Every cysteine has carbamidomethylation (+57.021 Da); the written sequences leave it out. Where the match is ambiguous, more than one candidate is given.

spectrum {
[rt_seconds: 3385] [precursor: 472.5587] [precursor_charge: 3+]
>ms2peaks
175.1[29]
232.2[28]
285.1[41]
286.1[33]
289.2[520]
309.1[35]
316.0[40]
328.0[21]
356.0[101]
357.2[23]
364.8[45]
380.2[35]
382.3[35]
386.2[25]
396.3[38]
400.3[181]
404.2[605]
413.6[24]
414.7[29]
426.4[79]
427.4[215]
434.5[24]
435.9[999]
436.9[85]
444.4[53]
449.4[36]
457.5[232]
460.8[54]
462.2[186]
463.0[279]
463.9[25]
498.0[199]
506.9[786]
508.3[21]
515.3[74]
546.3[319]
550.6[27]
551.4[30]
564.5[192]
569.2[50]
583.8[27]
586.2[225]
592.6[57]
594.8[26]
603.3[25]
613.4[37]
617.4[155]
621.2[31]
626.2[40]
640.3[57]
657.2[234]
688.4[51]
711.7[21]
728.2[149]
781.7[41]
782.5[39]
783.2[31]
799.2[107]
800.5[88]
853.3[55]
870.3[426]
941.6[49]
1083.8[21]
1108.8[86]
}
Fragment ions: -
Assignment: not identified
Neutral mass: 1414.654 Da

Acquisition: Source species: Trichonephila clavipes. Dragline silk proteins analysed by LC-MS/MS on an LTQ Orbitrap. Recorded for this sample: material: dragline silk. The digestion used trypsin. The experiment used LTQ Orbitrap as its mass spectrometer. The fragment scans are low resolution (about ±0.5 m/z).